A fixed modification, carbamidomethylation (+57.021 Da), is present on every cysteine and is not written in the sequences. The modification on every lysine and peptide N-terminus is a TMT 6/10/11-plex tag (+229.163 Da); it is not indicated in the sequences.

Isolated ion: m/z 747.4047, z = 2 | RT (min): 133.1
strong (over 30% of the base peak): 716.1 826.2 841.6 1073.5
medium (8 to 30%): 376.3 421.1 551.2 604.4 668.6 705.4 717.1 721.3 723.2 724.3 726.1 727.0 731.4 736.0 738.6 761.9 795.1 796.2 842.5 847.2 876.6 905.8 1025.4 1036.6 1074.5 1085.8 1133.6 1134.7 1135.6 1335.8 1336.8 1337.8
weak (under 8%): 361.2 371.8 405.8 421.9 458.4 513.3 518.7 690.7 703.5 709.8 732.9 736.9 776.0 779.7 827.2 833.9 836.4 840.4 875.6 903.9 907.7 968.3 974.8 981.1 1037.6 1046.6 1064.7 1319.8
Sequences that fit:
1) MSGLSMAEVLAR (confidence 90%)
Modified residues: only the fixed ones
Intensity explained: 15%
Bond coverage: 8 of 11
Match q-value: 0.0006
Source protein: BLOC-2 complex member HPS3 (HPS3, Q969F9)
Position in protein: 579-590
Neutral mass: 1492.795 Da
Interpreted peaks: 361.2 (b1+) | 458.4 (y4+) | 705.4 (b5+) | 738.6 (prec-H2O++) | 836.4 (b6+) | 876.6 (y8+) | 907.7 (b7+) | 1036.6 (b8+) | 1037.6 (b8+ iso1) | 1046.6 (y10+) | 1133.6 (y11+) | 1134.7 (y11+ iso1) | 1319.8 (b11+)

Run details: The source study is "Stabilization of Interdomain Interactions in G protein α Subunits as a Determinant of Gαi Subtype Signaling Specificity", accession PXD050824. Organism of origin: Homo sapiens. Digestion: trypsin. Measured on Orbitrap Fusion (CID). Fragments were measured at unit resolution, so match them within 0.5 m/z.